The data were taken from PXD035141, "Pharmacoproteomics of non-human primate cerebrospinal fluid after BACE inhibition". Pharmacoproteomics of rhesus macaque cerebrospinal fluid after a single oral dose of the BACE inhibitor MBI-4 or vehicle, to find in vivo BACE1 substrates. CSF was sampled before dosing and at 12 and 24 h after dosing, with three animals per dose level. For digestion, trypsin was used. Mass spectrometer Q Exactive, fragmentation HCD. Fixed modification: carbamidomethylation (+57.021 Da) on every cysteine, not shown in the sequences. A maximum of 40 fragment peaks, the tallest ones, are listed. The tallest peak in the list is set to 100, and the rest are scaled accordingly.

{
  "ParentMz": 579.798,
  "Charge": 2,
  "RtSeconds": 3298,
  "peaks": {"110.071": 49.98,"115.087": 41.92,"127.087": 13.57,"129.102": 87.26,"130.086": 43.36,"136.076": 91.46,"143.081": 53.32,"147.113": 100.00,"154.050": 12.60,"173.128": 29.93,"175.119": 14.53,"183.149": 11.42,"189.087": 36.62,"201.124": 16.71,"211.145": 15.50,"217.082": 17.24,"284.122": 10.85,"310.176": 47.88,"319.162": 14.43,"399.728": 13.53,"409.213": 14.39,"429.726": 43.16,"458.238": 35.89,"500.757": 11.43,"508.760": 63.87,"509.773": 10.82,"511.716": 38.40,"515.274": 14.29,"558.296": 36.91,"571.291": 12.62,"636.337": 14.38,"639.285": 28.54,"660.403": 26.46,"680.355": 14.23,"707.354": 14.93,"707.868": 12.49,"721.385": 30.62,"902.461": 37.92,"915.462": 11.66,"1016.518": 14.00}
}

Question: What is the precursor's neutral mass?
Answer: Subtract 1.00728 from the m/z and multiply the result by 2: 1157.581 Da.

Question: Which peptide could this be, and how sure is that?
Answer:
1) [Carbamyl]-VTGHNSPLYK	very likely, 90%

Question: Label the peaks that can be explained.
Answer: 110.071 = H immonium, 115.087 = a1, 129.102 = y1-H2O, 130.086 = y1-NH3, 136.076 = Y immonium, 143.081 = b1, 147.113 = y1, 183.149 = internal PL-CO, 211.145 = internal PL, 310.176 = y2, 429.726 = y7++, 458.238 = y8++, 508.760 = y9++, 571.291 = parent-NH3++, 639.285 = b6, 721.385 = y6, 915.462 = y8, 1016.518 = y9

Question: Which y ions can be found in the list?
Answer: y1, y2, y6, y7, y8 and y9.